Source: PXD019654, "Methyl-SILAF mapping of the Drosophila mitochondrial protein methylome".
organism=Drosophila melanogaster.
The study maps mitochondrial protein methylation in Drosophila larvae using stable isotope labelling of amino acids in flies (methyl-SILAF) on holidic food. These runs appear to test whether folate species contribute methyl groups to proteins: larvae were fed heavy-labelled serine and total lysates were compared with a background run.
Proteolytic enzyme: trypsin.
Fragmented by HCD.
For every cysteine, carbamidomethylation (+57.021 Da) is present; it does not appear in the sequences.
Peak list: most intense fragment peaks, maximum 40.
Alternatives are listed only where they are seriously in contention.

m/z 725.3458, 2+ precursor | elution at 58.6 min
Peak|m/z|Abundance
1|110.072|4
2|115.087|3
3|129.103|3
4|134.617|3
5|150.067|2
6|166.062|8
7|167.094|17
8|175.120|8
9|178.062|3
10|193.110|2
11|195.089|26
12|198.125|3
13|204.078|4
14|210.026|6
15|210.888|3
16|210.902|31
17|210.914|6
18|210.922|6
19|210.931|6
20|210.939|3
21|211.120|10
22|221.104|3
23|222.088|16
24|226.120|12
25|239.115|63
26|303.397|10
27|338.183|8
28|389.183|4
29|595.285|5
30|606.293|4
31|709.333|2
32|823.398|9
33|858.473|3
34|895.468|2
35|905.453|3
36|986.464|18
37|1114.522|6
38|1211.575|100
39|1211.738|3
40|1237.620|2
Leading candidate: THPQYVEQEYR
Match confidence: 99%
Mods: none
Molecular formula: C64H92N18O21
Share of listed intensity explained: 60%
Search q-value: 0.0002
Order taken from the database: T1-H2, V6-E7, Q8-E9
Peak identities:
imm H: 110.072
y1: 175.120
PQ-CO internal: 198.125
a2: 211.120
b2-H2O: 221.104
PQ internal: 226.120
b2: 239.115
y2: 338.183
PQY internal: 389.183
y4: 595.285
y9 2+: 606.293
b6-NH3: 709.333
y6: 823.398
y7: 986.464
y8: 1114.522
y9: 1211.575